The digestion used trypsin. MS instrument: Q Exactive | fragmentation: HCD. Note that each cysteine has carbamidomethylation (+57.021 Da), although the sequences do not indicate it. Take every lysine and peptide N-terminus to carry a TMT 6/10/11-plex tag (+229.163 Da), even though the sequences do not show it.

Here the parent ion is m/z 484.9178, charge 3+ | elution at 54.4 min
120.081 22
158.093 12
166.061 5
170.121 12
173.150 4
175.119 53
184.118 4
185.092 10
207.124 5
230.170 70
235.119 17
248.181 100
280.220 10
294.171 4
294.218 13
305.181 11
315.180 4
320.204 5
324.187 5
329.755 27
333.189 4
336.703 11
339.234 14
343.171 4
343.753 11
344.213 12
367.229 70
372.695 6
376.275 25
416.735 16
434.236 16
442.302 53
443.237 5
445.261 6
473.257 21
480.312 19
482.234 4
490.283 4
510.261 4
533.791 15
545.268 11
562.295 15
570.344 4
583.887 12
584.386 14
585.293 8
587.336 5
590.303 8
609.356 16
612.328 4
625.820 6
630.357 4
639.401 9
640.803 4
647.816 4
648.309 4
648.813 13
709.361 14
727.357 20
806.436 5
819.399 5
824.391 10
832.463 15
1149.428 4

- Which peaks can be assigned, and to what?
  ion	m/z
immonium F	120.08
y1-17	158.09
y1	175.12
whole tag	230.17
b4^2	315.18
y3	333.19
int. GER	343.17
b2	344.21
b5^2	372.70
y4	434.24
a3	445.26
b3	473.26
y8-17^2	482.23
b7^2	510.26
y5-17	545.27
y5	562.30
b4-17	612.33
y6	709.36
b5-17	727.36
y7	824.39

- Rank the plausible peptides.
  GGERDFQTSAR (near certain, 99%)